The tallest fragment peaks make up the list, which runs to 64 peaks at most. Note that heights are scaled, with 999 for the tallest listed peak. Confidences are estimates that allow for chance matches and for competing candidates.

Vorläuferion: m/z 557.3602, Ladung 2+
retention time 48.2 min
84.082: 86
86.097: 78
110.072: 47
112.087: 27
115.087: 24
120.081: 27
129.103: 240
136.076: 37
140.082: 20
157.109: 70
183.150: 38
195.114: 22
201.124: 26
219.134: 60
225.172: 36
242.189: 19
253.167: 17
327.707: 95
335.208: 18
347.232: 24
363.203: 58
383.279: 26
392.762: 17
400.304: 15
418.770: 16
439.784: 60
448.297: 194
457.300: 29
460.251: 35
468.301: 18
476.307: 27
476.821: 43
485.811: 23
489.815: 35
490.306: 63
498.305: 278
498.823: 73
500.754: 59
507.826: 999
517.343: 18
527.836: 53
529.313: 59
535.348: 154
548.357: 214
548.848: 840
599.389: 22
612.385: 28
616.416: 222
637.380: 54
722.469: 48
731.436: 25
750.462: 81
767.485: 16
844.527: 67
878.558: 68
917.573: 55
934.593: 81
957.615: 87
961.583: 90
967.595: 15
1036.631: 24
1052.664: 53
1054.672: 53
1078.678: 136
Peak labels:
84.082: imm. K-NH3
86.097: imm. L/I
112.087: imm. R-NH3
201.124: y2-H2O
219.134: y2
242.189: int IK
253.167: b2-NH3
327.707: b5 2+
347.232: y3
383.279: b3
439.784: b7-NH3 2+
448.297: b7 2+
489.815: b8-H2O 2+
490.306: b8-NH3 2+
498.305: b4
498.823: b8 2+
548.357: p-H2O 2+
548.848: p-NH3 2+
599.389: y5-NH3
616.416: y5
637.380: b5-NH3
731.436: y6
750.462: b6-NH3
767.485: b6
844.527: y7
878.558: b7-NH3
957.615: y8
Putative peptide: RLIDRIKTV
Match confidence: 99%
Elemental formula: C49H92N16O13; Theoretical neutral mass: 1112.7030 Da; Precursor error: +2.6 ppm; Intensity explained: 51%; From protein: N-alpha-acetyltransferase 35, NatC auxiliary subunit (NAA35, Q5VZE5); Residues: 331-339; Neutral mass: 1112.706 Da; Order not fixed by the main ion series: none

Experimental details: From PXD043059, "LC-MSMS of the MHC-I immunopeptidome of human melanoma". Species: Homo sapiens. Experimental condition: extract: MHC class I immunoprecipitated peptides. The spectra come from peptides that were not subjected to protease digestion. Instrument for these spectra: orbitrap.